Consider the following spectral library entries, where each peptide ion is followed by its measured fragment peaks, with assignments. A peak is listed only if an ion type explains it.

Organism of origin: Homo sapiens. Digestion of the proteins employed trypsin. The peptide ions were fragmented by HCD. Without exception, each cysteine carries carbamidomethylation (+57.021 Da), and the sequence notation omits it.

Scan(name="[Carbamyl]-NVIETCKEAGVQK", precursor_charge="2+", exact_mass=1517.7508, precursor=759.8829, peaks={129.102: (41.1, "y1-H2O"), 130.086: (10.5, "y1-NH3"), 147.113: (28.7, "y1"), 158.056: (68.8, "b1"), 228.134: (7.0, "internal-AGV"), 229.129: (13.6, "a2"), 257.124: (100.0, "b2"), 257.160: (10.1, "y2-H2O"), 258.144: (23.2, "y2-NH3"), 275.171: (11.5, "y2"), 285.155: (7.0, "internal-GVQ"), 342.200: (11.9, "internal-VIE"), 353.181: (6.5, "b3-NH3"), 357.213: (16.2, "y3-NH3"), 370.208: (20.4, "b3"), 374.239: (86.1, "y3"), 431.259: (13.8, "y4"), 482.223: (10.2, "b4-NH3"), 485.271: (10.2, "y5-NH3"), 499.250: (43.7, "b4"), 500.231: (6.5, "b8-H2O++"), 502.297: (20.0, "y5"), 566.277: (8.7, "y10-H2O++"), 575.277: (8.5, "y10++"), 613.326: (6.1, "y6-H2O"), 631.340: (16.9, "y6"), 631.822: (18.4, "y11++"), 681.357: (12.5, "y12++"), 919.464: (15.3, "y8"), 1020.512: (40.2, "y9"), 1131.543: (11.8, "y10-H2O"), 1149.554: (58.6, "y10"), 1262.641: (29.1, "y11")})
Conf.: confident, 99%

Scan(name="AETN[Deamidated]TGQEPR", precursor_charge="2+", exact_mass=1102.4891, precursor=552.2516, peaks={158.093: (3.3, "y1-NH3"), 173.092: (64.6, "a2"), 175.119: (17.5, "y1"), 183.077: (3.2, "b2-H2O"), 189.088: (4.7, "internal-TN[Deamidated]-CO"), 199.072: (3.9, "internal-TN[Deamidated]-H2O"), 201.087: (53.3, "b2"), 213.087: (5.4, "internal-ET-H2O"), 217.082: (13.6, "internal-TN[Deamidated]"), 231.098: (3.3, "internal-ET"), 254.163: (2.7, "y2-H2O"), 255.146: (11.6, "y2-NH3"), 272.172: (100.0, "y2"), 284.125: (4.5, "b3-H2O"), 300.120: (3.4, "internal-TN[Deamidated]T-H2O"), 302.135: (6.0, "b3"), 318.132: (4.0, "internal-TN[Deamidated]T"), 401.215: (13.5, "y3"), 529.274: (7.4, "y4"), 569.267: (6.2, "y5-NH3"), 586.295: (66.7, "y5"), 687.342: (66.8, "y6"), 784.357: (3.3, "y7-H2O"), 785.344: (5.9, "y7-NH3"), 802.370: (42.8, "y7"), 885.407: (4.9, "y8-H2O"), 886.389: (3.6, "y8-NH3"), 903.417: (47.7, "y8")})
Conf.: confident, 99%

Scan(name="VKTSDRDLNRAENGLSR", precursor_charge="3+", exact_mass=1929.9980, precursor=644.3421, peaks={112.088: (3.3, "imm(R-NH3)"), 175.120: (20.8, "y1"), 201.124: (4.6, "internal-LS"), 228.134: (6.2, "internal-LN"), 228.170: (3.6, "b2"), 262.150: (3.3, "y2"), 546.297: (8.3, "y5"), 565.309: (76.9, "y10++"), 593.325: (5.1, "b10++"), 622.825: (11.9, "y11++"), 638.338: (51.7, "precursor-H2O+++"), 638.669: (100.0, "precursor-NH3+++"), 675.352: (4.9, "y6"), 693.357: (5.9, "b12++"), 700.875: (6.9, "y12++"), 701.374: (8.4, "y12++ iso1"), 746.377: (7.3, "y7"), 793.394: (6.8, "y14-NH3++"), 801.896: (6.1, "y14++"), 802.404: (41.2, "b7"), 843.914: (39.2, "y15-NH3++"), 907.944: (5.8, "y16-NH3++")})
Conf.: confident, 99%

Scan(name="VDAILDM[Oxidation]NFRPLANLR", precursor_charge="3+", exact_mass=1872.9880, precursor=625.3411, peaks={120.082: (2.1, "imm(F)"), 157.134: (11.2, "internal-AI-CO"), 175.120: (8.0, "y1"), 185.129: (5.3, "internal-AI"), 187.109: (17.6, "a2"), 215.104: (61.8, "b2"), 258.147: (2.2, "a3"), 286.141: (51.6, "b3"), 300.158: (5.1, "internal-DAI"), 371.231: (9.3, "a4"), 399.226: (7.3, "b4"), 420.265: (1.9, "y7++"), 550.822: (4.6, "y9++"), 649.856: (32.8, "y11-CH4SO++"), 673.342: (5.1, "y11-NH3++"), 681.855: (37.2, "y11++"), 683.428: (13.4, "y6"), 706.398: (72.7, "y12-CH4SO++"), 729.881: (2.0, "y12-NH3++"), 738.396: (100.0, "y12++"), 762.942: (24.1, "y13-CH4SO++"), 794.940: (27.5, "y13++"), 798.459: (46.2, "y14-CH4SO++"), 830.459: (34.3, "y14++"), 855.973: (32.6, "y15-CH4SO++"), 887.971: (31.0, "y15++")})
Conf.: confident, 99%